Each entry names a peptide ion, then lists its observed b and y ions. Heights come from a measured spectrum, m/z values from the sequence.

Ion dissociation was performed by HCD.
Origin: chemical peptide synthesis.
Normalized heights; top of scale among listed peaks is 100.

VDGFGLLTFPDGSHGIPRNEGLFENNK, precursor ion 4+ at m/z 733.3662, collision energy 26
147.113 3 y1
215.103 13 b2
261.156 2 y2
272.124 19 b3
375.199 6 y3
419.193 5 b4
476.214 2 b5
571.289 5 y15(3+)
589.298 7 b6
590.296 8 y16(3+)
628.638 9 y17(3+)
651.310 2 y5
659.331 6 y11(2+)
660.989 100 y18(3+)
702.382 5 b7
704.017 2 b20(3+)
710.012 35 y19(3+)
715.873 2 y12(2+)
743.694 13 y20(3+)
781.389 24 y21(3+)
803.430 1 b8
812.913 1 y14(2+)
819.084 4 y22(3+)
821.415 4 y7
838.091 9 y23(3+)
856.429 2 y15(2+)
884.940 12 y16(2+)
906.121 5 y25(3+)
942.453 12 y17(2+)
944.463 2 y26(3+)
950.498 2 b9
990.980 78 y18(2+)
1055.521 1 b20(2+)
1064.501 8 y9
1115.038 9 y20(2+)
1162.578 1 b11
1171.580 3 y21(2+)
1317.655 2 y11

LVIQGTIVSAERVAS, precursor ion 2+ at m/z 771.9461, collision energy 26
106.050 1 y1
177.087 3 y2
213.160 93 b2
326.244 28 b3
432.257 9 y4
454.302 17 b4
511.324 11 b5
545.299 3 y11(2+)
561.299 13 y5
609.328 22 y12(2+)
612.372 18 b6
632.336 22 y6
634.372 17 b12(2+)
665.870 41 y13(2+)
683.906 16 b13(2+)
715.404 3 y14(2+)
719.368 86 y7
725.456 13 b7
818.437 88 y8
824.524 8 b8
911.556 3 b9
931.521 42 y9
1032.568 28 y10
1089.590 100 y11
1217.648 54 y12
1267.737 4 b12
1330.733 26 y13

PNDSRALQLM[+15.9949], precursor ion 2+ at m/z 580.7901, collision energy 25
166.053 100 y1
212.103 19 b2
279.137 79 y2
327.130 14 b3
407.196 16 y3
414.162 2 b4
441.725 48 b8(2+)
498.267 56 b9(2+)
520.280 4 y4
532.264 2 y9(2+)
570.263 7 b5
591.317 4 y5
641.300 8 b6
747.418 3 y6
754.384 40 b7
834.450 18 y7
882.443 94 b8
949.477 33 y8
995.527 81 b9
1063.520 36 y9

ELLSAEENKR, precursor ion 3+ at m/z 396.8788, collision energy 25
175.119 2 y1
243.134 3 b2
338.175 6 y5(2+)
373.693 25 y6(2+)
417.209 100 y7(2+)
417.257 3 y3
473.751 40 y8(2+)
530.293 1 y9(2+)
546.299 8 y4
675.342 10 y5
746.379 6 y6
833.411 5 y7